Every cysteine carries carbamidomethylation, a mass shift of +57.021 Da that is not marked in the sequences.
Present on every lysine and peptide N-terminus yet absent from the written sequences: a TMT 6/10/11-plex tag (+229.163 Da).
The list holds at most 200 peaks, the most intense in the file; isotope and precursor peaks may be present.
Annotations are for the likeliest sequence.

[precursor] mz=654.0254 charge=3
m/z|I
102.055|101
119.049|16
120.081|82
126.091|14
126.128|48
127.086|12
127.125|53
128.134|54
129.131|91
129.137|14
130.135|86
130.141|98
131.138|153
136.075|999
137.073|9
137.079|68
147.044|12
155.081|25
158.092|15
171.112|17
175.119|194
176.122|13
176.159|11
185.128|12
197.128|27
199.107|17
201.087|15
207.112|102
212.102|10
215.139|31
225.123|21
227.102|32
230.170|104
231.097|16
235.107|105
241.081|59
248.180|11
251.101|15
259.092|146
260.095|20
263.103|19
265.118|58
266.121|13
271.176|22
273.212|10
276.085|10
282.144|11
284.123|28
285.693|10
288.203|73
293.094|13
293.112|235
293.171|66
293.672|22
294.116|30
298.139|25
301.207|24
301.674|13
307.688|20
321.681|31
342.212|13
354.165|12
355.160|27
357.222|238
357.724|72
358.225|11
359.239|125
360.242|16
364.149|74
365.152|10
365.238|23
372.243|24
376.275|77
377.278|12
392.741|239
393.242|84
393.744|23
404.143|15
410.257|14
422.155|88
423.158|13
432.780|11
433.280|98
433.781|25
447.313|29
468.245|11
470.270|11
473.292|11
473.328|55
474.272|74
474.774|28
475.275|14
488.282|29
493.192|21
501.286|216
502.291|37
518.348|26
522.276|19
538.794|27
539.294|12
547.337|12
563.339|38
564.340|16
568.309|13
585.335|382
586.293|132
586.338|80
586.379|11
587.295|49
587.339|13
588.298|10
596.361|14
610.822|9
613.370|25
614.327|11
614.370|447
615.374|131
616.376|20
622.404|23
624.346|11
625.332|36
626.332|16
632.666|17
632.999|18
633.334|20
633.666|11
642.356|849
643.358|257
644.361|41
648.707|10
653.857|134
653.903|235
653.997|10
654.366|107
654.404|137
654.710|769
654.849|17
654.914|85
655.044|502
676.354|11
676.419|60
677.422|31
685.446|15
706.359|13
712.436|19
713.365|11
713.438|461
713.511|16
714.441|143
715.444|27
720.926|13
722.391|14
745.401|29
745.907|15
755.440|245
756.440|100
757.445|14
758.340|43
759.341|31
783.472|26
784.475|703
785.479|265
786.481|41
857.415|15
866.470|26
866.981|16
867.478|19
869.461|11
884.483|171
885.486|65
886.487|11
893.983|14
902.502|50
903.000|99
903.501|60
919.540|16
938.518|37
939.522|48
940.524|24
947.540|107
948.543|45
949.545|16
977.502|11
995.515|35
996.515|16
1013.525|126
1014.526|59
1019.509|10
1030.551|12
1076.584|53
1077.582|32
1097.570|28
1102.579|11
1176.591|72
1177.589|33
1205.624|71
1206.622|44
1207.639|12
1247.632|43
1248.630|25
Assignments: y1 = 175.119, y2 = 288.203, y3 = 359.239, y4 = 488.282, y5 = 585.335, y5^2 = 293.171, y6 = 642.356, y6^2 = 321.681, y7 = 755.440, y8 = 884.483, y9 = 1013.525, y10 = 1176.591, y11 = 1247.632, b1 = 301.207, b2 = 372.243, b3 = 501.286, b4 = 614.370, b5 = 713.438, b6 = 784.475, b7 = 947.540, b8 = 1076.584, b9 = 1205.624, y1-17 = 158.092, y2-17 = 271.176, y3-17 = 342.212, y4-18 = 470.270, y5-17 = 568.309, y6-18 = 624.346, y6-17 = 625.332, y8-18 = 866.470, y9-18 = 995.515, b4-18 = 596.361, a1 = 273.212, a3 = 473.292, a4 = 586.379, a5 = 685.446, a7 = 919.540, GP-28 internal = 127.086, GP internal = 155.081, VA internal = 171.112, AI internal = 185.128, PE-28 internal = 199.107, AE internal = 201.087, AY-28 internal = 207.112, PE internal = 227.102, EE-28 internal = 231.097, AY internal = 235.107, EE-18 internal = 241.081, EE internal = 259.092, YE-28 internal = 265.118, GPE internal = 284.123, YE internal = 293.112, PEA internal = 298.139, GPEA internal = 355.160, AYE internal = 364.149, YEE-18 internal = 404.143, YEE internal = 422.155, AYEE internal = 493.192, imm E = 102.055, imm Y = 136.075, intact tag = 230.170, reporter = 126.128, reporter = 127.125, reporter = 128.134, reporter = 129.131, reporter = 129.137, reporter = 130.135, reporter = 130.141, reporter = 131.138, imm Y 13C = 137.079, y1 13C = 176.122, EE internal 13C = 260.095, YE-28 internal 13C = 266.121, y5^2 13C = 293.672, YE internal 13C = 294.116, y3 13C = 360.242, AYE internal 13C = 365.152, YEE internal 13C = 423.158, b3 13C = 502.291, y5 13C = 586.338, y5 13C2 = 587.339, b4 13C = 615.374, b4 13C2 = 616.376, y6-17 13C = 626.332, y6 13C = 643.358, y6 13C2 = 644.361, b5 13C = 714.441, b5 13C2 = 715.444, y7 13C = 756.440, y7 13C2 = 757.445, b6 13C = 785.479, b6 13C2 = 786.481, y8-18 13C = 867.478, y8 13C = 885.486, y8 13C2 = 886.487, b7 13C = 948.543, b7 13C2 = 949.545, y9-18 13C = 996.515, y9 13C = 1014.526, b8 13C = 1077.582, y10 13C = 1177.589, b9 13C = 1206.622, y11 13C = 1248.630
Assignment: AAEIVAYEELGPEAIR
Assignment confidence: confident
Mods: only the fixed ones
Chemical formula: C85[13C]4H143N20[15N]O28
Precursor mass error: +1.4 ppm
Cleavages seen: 15 of 15
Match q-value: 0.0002
Protein's organism: Oceanidesulfovibrio marinus
Neutral mass: 1959.054 Da

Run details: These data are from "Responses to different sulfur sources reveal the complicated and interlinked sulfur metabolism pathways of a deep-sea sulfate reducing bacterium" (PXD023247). Material from Oceanidesulfovibrio marinus was analysed. Sample conditions: run type: fraction series; strain: CS1; material: cells. Protease used: trypsin. Spectra were recorded on Q Exactive Plus using HCD fragmentation.